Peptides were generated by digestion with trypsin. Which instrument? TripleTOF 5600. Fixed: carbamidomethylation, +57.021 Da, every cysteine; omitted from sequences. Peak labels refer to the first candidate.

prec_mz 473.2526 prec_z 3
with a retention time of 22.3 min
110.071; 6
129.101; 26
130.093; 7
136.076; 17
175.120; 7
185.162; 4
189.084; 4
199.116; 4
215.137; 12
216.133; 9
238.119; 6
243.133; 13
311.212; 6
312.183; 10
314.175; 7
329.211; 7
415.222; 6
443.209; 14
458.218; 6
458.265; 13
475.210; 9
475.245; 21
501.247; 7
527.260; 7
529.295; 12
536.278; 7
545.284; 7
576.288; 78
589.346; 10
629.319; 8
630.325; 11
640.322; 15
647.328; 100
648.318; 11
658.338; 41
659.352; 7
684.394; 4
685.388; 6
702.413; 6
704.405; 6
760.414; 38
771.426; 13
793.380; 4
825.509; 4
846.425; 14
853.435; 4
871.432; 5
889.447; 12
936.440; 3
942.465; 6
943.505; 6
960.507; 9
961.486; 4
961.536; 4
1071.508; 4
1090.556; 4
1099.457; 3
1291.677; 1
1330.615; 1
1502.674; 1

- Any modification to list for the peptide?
  Negative.

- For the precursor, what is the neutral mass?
  Mass (neutral) 1416.736 Da, computed as (m/z − 1.00728) × 3.

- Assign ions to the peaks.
  647.33 y5
576.29 y4
658.34 b6
760.41 y6
475.25 y3
136.08 imm. Y
640.32 b6-H2O
243.13 int LE
458.27 b4
771.43 b7
529.30 b5
889.45 y7
312.18 y2
216.13 b2
960.51 y8
629.32 y5-H2O
545.28 b10-NH3++
175.12 y1
311.21 b3-H2O
458.22 y3-NH3
110.07 imm. H
415.22 int EIAT
942.47 y8-H2O
943.51 b9
871.43 y7-H2O
1071.51 y9-H2O

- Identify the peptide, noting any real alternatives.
  SKLEAEIATYHR (almost certain)

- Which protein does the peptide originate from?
  Zgc:92380 (A0A8C2HVR3), residues 349 to 360; it is shared, with other genes numbering 15.

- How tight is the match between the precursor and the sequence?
  Theoretical m/z = 473.2527, thus error = -0.1 ppm.

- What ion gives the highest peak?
  The annotation at m/z 647.328 is y5, which stands for the last 5 residues (ATYHR), charge 1+.